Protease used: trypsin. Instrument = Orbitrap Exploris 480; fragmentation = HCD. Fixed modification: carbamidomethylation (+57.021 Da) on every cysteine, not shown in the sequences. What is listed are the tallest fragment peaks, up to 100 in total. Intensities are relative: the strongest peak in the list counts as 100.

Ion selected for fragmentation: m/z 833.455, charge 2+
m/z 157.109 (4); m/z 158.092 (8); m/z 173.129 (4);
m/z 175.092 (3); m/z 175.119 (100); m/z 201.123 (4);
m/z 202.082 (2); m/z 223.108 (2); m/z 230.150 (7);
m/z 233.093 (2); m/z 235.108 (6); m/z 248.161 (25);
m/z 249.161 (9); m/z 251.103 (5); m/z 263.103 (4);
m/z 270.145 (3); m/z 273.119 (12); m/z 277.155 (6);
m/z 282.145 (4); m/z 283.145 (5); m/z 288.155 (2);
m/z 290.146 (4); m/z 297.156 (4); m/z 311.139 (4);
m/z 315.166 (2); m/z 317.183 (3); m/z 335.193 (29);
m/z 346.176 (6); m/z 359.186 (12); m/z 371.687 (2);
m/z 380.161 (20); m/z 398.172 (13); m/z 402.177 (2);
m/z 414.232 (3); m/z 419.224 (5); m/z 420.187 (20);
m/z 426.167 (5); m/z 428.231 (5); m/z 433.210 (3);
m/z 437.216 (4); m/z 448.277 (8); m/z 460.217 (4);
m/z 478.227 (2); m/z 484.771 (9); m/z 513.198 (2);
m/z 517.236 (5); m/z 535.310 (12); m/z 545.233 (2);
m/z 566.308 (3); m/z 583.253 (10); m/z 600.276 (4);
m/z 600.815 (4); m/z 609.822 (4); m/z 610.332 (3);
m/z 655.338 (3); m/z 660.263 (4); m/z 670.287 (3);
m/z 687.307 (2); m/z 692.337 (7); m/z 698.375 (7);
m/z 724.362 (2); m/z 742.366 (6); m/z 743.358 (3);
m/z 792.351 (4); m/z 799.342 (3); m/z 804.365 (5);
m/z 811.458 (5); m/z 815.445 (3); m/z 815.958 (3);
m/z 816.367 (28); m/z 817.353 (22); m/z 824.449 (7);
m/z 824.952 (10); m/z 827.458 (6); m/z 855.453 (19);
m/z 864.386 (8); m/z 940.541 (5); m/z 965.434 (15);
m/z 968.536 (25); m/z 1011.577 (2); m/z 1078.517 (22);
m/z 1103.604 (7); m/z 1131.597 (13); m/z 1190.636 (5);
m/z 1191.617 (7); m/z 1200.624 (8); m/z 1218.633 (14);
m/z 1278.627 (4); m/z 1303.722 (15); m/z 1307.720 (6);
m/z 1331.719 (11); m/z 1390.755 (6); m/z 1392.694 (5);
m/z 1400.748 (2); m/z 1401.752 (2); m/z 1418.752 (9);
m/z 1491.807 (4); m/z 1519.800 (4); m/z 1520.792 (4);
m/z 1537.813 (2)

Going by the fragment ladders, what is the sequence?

The precursor at m/z 833.455 with charge 2+ has a neutral mass of 1664.895 Da.

Take water plus a proton (19.018) as the start and read the y series from the C-terminus:
y2 248.161: +229.143 = a mass that would fit K + T
y3 335.193: +87.032 = S
y4 448.277: +113.084 = L/I
y5 535.310: +87.033 = S
y6 698.375: +163.065 = Y
y7 811.458: +113.083 = L/I
y9 1011.577: +200.119 = a mass that would fit L/I + S, or T + V
y? 1307.720: +296.143 = a stretch of undetermined residues
Taking the last y ion from MH+ leaves 358.18 = a stretch of undetermined residues

Series: b; read from: N-terminus; start: a proton (1.007):
b? 359.186: +358.179 = a stretch of undetermined residues
b? 655.338: +296.152 = a stretch of undetermined residues
b? 742.366: +87.028 = S
b? 855.453: +113.087 = L/I
b? 968.536: +113.083 = L/I
b? 1131.597: +163.061 = Y
b? 1218.633: +87.036 = S
b? 1331.719: +113.086 = L/I
b? 1418.752: +87.033 = S
b? 1519.800: +101.048 = T
From the final b ion to the whole peptide (MH+ minus water): 128.09 = K

Partial sequence: [gap 358.179][gap 296.152]SLLYSLSTK. Read L as L or I.

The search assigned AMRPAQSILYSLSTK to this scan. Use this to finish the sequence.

358.179: AMR, 358.179 by calculation
296.152: PAQ, 296.148 by calculation
Whole peptide: calculated 1664.892 Da, measured 1664.895.

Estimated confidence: 99%
Labelled peaks: {"335.19": "y3", "968.54": "b9", "248.16": "y2", "855.45": "b8", "1303.72": "a12", "1218.63": "b11", "1131.60": "b10", "535.31": "y5", "359.19": "b3", "1331.72": "b12", "824.95": "prec-NH3++", "1418.75": "b13", "484.77": "b9++", "448.28": "y4", "1200.62": "b11-H2O", "1103.60": "a10", "824.45": "prec-H2O++", "698.38": "y6", "230.15": "y2-H2O", "1307.72": "y12", "1390.76": "a13", "827.46": "a8", "742.37": "b7", "940.54": "a9", "811.46": "y7", "1190.64": "a11", "419.22": "b8-H2O++", "428.23": "b8++", "1491.81": "a14", "600.82": "b11-H2O++", "1520.79": "b14 13C", "609.82": "b11++", "1519.80": "b14", "297.16": "int PAQ", "175.09": "a2", "655.34": "b6", "566.31": "b10++", "270.15": "int SLS-H2O", "317.18": "y3-H2O", "1401.75": "b13-H2O 13C", "724.36": "b7-H2O", "1400.75": "b13-H2O", "371.69": "b7++", "288.16": "int SLS", "1011.58": "y9"}